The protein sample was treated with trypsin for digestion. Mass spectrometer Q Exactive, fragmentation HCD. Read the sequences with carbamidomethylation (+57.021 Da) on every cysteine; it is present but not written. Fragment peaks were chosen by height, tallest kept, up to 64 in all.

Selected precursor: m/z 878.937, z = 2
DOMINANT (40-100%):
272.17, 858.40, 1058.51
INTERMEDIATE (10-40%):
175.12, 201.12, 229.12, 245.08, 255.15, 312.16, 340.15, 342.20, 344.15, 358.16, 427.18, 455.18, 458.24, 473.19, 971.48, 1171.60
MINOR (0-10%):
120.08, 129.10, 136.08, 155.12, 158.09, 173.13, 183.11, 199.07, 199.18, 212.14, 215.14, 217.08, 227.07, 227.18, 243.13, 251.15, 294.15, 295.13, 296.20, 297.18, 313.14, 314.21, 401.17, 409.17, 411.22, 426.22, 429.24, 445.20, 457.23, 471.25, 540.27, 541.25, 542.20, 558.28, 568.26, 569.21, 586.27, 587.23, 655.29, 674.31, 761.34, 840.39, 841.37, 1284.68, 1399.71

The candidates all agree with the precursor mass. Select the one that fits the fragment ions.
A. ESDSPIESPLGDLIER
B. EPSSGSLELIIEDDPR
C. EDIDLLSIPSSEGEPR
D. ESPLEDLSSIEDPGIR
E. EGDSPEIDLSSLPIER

C fits best. b and y ions that find a matching peak: 2 for A, 3 for B, 15 for C, 2 for D and 1 for E.

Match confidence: high
Assignments:
158.09 y1-NH3
173.13 int(LS-CO)
175.12 y1
183.11 int(LS-H2O)
199.18 int(LL-CO)
201.12 int(LS)
217.08 a2
227.07 b2-H2O
227.18 int(LL)
229.12 int(DI)
245.08 b2
255.15 y2-NH3
272.17 y2
296.20 int(LLS-H2O)
314.21 int(LLS)
340.15 b3-H2O
342.20 int(IDL)
344.15 int(DID)
358.16 b3
401.17 int(PSSE)
429.24 int(DLLS)
445.20 a4
455.18 b4-H2O
457.23 int(DIDL)
458.24 y4
473.19 b4
558.28 a5
568.26 b5-H2O
586.27 b5
587.23 int(PSSEGE)
674.31 y6
761.34 y7
840.39 y8-H2O
841.37 y8-NH3
858.40 y8
971.48 y9
1058.51 y10
1171.60 y11
1284.68 y12
1399.71 y13